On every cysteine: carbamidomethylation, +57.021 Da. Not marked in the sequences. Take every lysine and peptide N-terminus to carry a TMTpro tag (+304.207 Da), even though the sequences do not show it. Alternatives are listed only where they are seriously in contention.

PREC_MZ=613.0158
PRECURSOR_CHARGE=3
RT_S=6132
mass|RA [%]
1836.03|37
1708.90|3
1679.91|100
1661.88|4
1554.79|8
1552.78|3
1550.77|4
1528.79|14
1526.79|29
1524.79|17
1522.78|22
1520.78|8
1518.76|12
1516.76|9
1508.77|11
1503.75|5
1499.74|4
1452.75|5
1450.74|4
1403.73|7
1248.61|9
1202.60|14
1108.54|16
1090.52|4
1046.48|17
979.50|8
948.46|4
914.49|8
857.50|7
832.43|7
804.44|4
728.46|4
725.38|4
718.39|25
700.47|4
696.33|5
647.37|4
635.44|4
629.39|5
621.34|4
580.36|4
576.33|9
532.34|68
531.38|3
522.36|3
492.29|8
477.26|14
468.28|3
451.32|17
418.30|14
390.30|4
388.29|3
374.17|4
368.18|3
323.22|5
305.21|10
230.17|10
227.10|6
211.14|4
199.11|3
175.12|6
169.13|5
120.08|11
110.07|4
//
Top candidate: YQELINDIAK and a sodium ion in place of a proton (+21.982 Da), position not fixed by the fragments
Confidence: tentative, 40%
Observed mass: 1836.026 Da
Fragment assignments: 451.32: y1 | 522.36: y2 | 635.44: y3 | 468.28: b1 | 725.38: b3 | 1202.60: b7 | 305.21: intact tag

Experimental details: Derived from Mus musculus. Sample conditions: material: chondrocytes; extract: total protein (unenriched); fraction: 05. Enzymatic digestion was performed using trypsin. The mass spectrometer used for acquisition was Orbitrap Fusion Lumos.